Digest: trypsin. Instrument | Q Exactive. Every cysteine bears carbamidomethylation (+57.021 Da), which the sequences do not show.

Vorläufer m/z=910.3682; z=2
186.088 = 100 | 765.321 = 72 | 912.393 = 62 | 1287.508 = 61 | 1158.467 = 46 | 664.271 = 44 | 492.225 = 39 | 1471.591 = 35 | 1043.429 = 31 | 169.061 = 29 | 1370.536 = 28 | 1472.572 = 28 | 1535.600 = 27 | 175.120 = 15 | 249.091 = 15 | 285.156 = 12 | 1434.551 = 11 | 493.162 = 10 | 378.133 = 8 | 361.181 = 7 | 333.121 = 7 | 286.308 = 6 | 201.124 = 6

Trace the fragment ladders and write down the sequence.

In neutral form, the 2+ precursor at m/z 910.3682 has a mass of 1818.722 Da.

The y ladder begins at 19.018 (water plus a proton) and is read from the C-terminus:
y1 175.120: +156.102 = R
y? 361.181: +186.061 = a gap (could be W, or A + D, or E + G, in either order)
y? 492.225: +131.044 = M
y? 664.271: +172.046 = a gap (could be D + G, in either order)
y? 765.321: +101.050 = T
y? 912.393: +147.072 = F
y? 1043.429: +131.036 = M
y? 1158.467: +115.038 = D
y? 1287.508: +129.041 = E
y? 1434.551: +147.043 = M(+15.99)
y? 1535.600: +101.049 = T
Whole peptide (MH+) minus the last y ion: 284.13 = a gap (could be F + H, in either order)

For the b series, read from the N-terminus and start from a proton (1.007):
b2 186.088: +185.081 = a gap (could be A + N, or G + Q, in either order)
b3 285.156: +99.068 = V

The steps fix [185.081]VTM[+15.9949]EDMFT[172.046]M[186.061]R, where a mass stands for residues that they leave open.

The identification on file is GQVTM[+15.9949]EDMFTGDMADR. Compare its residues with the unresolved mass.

- GQ: calculated 185.080, observed 185.081
- GD: calculated 172.048, observed 172.046
- AD: calculated 186.064, observed 186.061
Whole peptide: calculated 1818.722 Da, measured 1818.722.

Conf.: near certain, 99%
Explained peaks: 169.061 is b2-NH3; 175.120 is y1; 186.088 is b2; 201.124 is int VT; 249.091 is int TM[+15.9949]; 285.156 is b3; 361.181 is y3; 378.133 is int TM[+15.9949]E; 492.225 is y4; 493.162 is int TM[+15.9949]ED; 664.271 is y6; 765.321 is y7; 912.393 is y8; 1043.429 is y9; 1158.467 is y10; 1287.508 is y11; 1370.536 is y12-CH4SO; 1434.551 is y12; 1471.591 is y13-CH4SO; 1535.600 is y13